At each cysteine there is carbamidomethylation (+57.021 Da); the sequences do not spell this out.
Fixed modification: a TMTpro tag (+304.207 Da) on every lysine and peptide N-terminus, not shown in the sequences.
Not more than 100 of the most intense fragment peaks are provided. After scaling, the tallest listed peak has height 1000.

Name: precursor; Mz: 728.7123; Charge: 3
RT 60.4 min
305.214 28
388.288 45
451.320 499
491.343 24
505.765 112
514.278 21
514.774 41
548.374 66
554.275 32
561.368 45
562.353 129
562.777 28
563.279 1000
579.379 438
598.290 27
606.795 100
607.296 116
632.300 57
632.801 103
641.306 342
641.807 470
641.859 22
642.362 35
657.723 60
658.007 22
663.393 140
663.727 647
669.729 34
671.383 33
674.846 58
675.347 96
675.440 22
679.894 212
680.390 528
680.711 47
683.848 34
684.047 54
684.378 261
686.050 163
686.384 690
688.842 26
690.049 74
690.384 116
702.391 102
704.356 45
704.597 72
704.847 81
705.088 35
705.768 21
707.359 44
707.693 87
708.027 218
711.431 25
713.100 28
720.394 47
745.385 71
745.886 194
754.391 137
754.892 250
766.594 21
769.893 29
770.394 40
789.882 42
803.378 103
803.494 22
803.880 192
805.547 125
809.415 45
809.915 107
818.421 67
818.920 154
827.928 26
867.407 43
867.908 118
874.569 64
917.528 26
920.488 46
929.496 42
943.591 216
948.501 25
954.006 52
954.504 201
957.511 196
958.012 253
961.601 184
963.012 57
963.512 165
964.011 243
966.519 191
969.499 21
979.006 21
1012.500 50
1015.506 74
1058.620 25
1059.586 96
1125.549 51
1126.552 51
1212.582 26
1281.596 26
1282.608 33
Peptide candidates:
1. REQYEDSS(ph)IIQK [0.99]
Elemental formula: C79[13C]14H153N20[15N]4O33P
Monoisotopic mass: 2183.1121 Da
Matched intensity: 36%
Backbone bonds with an ion: 6 of 11
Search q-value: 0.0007
From protein: Uncharacterized protein (PF3D7_0910200, Q8I350)
Residues: 2863-2874
Organism: Plasmodium falciparum
Order not shown by the fragments: R1-E5
Peak labels: 563.279 = b6 2+; 451.320 = y1; 641.807 = b8-H3PO4 2+ 13C; 579.379 = y2; 641.306 = b8-H3PO4 2+; 803.880 = b10 2+ 13C; 961.601 = y6-H3PO4; 754.391 = b10-H3PO4 2+; 805.547 = y4; 607.296 = b7 2+ 13C; 505.765 = b5 2+; 803.378 = b10 2+; 606.795 = b7 2+; 1059.586 = y6; 818.421 = b11-H3PO4 2+; 874.569 = y5-H3PO4; 1126.552 = b6 13C; 1125.549 = b6; 561.368 = y2-H2O; 867.407 = b11 2+; 1282.608 = b8-H3PO4 13C; 554.275 = b6-H2O 2+; 305.214 = tag ion; 1212.582 = b7; 1281.596 = b8-H3PO4; 675.440 = y3-NH3

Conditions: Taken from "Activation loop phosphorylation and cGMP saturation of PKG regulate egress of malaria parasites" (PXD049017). The origin of the sample is Plasmodium falciparum 3D7. Digested with trypsin. How were the spectra acquired? On Orbitrap Eclipse, using CID.